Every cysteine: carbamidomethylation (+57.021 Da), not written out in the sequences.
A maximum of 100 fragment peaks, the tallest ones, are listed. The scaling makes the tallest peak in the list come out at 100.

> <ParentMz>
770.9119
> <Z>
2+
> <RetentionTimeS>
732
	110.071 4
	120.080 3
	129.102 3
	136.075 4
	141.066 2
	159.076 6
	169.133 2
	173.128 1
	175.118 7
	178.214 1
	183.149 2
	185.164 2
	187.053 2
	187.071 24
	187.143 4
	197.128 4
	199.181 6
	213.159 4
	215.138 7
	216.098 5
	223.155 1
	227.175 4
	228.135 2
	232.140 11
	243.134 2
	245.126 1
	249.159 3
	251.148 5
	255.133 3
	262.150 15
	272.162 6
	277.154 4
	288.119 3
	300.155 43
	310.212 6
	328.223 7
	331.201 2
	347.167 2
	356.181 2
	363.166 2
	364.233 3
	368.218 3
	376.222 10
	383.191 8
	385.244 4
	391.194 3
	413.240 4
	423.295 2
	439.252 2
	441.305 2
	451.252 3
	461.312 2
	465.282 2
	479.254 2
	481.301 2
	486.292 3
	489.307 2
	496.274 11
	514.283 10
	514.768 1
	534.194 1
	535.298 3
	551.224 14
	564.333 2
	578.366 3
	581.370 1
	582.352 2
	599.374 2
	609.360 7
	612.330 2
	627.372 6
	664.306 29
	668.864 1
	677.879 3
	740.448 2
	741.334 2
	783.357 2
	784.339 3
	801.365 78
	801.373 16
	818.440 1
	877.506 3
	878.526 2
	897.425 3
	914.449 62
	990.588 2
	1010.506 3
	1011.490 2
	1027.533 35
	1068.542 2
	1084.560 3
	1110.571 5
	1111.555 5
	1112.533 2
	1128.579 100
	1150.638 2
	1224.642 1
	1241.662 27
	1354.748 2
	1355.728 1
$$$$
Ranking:
1) GELITLLHLCESR, probability 99%
Modifications: only the fixed ones; Error: +0.9 ppm; Explained intensity: 81%; Order not fixed by the main ion series: G1-E2
Peak identities:
imm. H: 110.071
a(2): 159.076
y(1): 175.118
b(2): 187.071
internal-IT-CO: 187.143
internal-IT-H2O: 197.128
internal-LI-CO: 199.181
internal-IT: 215.138
internal-LH-CO: 223.155
internal-LI: 227.175
internal-EL: 243.134
y(2)-NH3: 245.126
internal-LH: 251.148
y(2): 262.150
a(3): 272.162
b(3): 300.155
internal-LIT-H2O: 310.212
internal-LIT: 328.223
internal-LLH: 364.233
a(4): 385.244
y(3): 391.194
b(4): 413.240
internal-LITL: 441.305
internal-TLLH: 465.282
a(5): 486.292
b(5)-H2O: 496.274
b(5): 514.283
y(4)-NH3: 534.194
y(4): 551.224
a(6): 599.374
b(6)-H2O: 609.360
y(10)-H2O^2: 612.330
b(6): 627.372
y(5): 664.306
y(11)^2: 677.879
b(7): 740.448
y(6)-H2O: 783.357
y(6)-NH3: 784.339
y(6): 801.365
b(8): 877.506
y(7)-NH3: 897.425
y(7): 914.449
b(9): 990.588
y(8)-NH3: 1010.506
y(8): 1027.533
y(9)-H2O: 1110.571
y(9)-NH3: 1111.555
y(9): 1128.579
b(10): 1150.638
y(10)-NH3: 1224.642
y(10): 1241.662
y(11): 1354.748

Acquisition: Protein cleavage by trypsin. The instrument was Orbitrap Fusion Lumos.